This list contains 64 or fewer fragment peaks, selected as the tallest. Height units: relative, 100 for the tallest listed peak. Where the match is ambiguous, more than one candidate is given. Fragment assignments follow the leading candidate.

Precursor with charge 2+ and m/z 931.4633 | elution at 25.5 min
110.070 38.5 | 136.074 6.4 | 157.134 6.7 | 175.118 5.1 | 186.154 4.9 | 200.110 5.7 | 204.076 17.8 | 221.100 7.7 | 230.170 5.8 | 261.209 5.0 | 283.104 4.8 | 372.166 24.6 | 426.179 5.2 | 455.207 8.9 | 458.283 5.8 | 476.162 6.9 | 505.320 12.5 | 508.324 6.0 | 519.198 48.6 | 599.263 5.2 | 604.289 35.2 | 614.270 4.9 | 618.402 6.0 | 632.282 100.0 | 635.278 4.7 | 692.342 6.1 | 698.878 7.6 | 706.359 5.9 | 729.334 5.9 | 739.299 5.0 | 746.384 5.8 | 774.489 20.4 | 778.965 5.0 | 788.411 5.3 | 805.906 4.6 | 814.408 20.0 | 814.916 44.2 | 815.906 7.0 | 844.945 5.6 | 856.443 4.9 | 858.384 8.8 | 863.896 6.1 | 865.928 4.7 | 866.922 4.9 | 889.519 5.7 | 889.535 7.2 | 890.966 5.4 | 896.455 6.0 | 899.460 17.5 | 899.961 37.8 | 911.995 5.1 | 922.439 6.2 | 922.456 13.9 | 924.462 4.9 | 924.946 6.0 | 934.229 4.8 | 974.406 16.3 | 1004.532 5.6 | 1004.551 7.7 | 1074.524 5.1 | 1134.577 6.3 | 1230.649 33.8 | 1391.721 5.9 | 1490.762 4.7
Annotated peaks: 110.070 -> immonium H, 136.074 -> immonium Y, 230.170 -> tag ion, 372.166 -> b3, 455.207 -> b4-CH4SO, 505.320 -> y2, 519.198 -> b4, 604.289 -> a5, 614.270 -> b5-H2O, 618.402 -> y3, 632.282 -> b5, 729.334 -> b6, 774.489 -> y5, 805.906 -> y12-NH3²⁺, 814.408 -> y12²⁺, 858.384 -> b7, 889.519 -> y6, 899.460 -> prec-CH4SO²⁺, 922.456 -> prec-H2O²⁺, 1004.551 -> y7, 1230.649 -> y9, 1490.762 -> y11
Suggested sequence: AYHM[+15.9949]LPEDDGVLEK[+229.1629], almost certain, 99%
Modifications: oxidation on M4 and a TMT 6/10/11-plex tag on K14; Molecular formula: C79[13C]4H129N18[15N]O27S; Mass error: -0.5 ppm; Matched intensity: 57%; Cleavages seen: 10 of 13; Order not shown by the fragments: A1-Y2, G10-V11, E13-K14

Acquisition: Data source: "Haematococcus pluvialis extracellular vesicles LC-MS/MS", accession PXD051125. EVs isolated from culture medium; proteins extracted with an exosome protein kit, reduced with DTT, alkylated with iodoacetamide, trypsin digested, C18 desalted, TMT labelled, HPLC fractionated, LC-MS/MS, MaxQuant. Digestion was done with trypsin.